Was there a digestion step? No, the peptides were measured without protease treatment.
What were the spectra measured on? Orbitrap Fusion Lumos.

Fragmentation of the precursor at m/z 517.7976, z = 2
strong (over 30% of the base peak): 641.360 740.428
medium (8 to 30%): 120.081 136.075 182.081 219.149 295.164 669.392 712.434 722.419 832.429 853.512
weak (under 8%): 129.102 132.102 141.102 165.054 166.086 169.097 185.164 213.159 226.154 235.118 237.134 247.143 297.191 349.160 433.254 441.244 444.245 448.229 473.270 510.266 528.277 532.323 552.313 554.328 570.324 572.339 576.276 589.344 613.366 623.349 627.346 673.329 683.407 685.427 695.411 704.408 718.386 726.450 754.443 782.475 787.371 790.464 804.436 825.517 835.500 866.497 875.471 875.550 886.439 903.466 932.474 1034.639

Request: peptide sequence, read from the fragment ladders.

A neutral mass of 1033.581 Da follows from the precursor at m/z 517.7976 with charge 2+.

y ladder from the C-terminus, baseline water + proton = 19.018:
y1 182.081: +163.063 = Y
y2 295.164: +113.083 = L/I
y? 866.497: +571.333 = a gap (residues unknown)
Between the last y ion and the whole peptide (MH+): 168.09 = a gap, perhaps A + P

In the b series, reading runs from the N-terminus and begins at a proton (1.007):
b2 169.097: +168.090 = a gap, perhaps A + P
b3 297.191: +128.094 = K
b5 441.244: +144.053 = a gap, perhaps G + S
b6 528.277: +87.033 = S
b7 641.360: +113.083 = L/I
b8 740.428: +99.068 = V
b9 853.512: +113.084 = L/I
From the final b ion to the whole peptide (MH+ minus water): 163.07 = Y

Partial sequence: [168.090 Da]K[144.053 Da]SLVLY. Each L may be isoleucine.

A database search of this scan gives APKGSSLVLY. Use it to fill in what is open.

168.090: AP, 168.090 by calculation
144.053: GS, 144.053 by calculation
Total: 1033.581 Da calculated, 1033.581 Da from the precursor.

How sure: 0.99
Ion assignments: 136.075 (Imm-Y) | 141.102 (a2) | 169.097 (b2) | 182.081 (y1) | 185.164 (internal-LV-CO) | 213.159 (internal-LV) | 226.154 (internal-PK) | 295.164 (y2) | 297.191 (b3) | 441.244 (b5) | 473.270 (y9-H2O++) | 510.266 (b6-H2O) | 528.277 (b6) | 570.324 (internal-PKGSSL) | 613.366 (a7) | 623.349 (b7-H2O) | 641.360 (b7) | 712.434 (a8) | 722.419 (b8-H2O) | 740.428 (b8) | 825.517 (a9) | 835.500 (b9-H2O) | 853.512 (b9) | 866.497 (y8)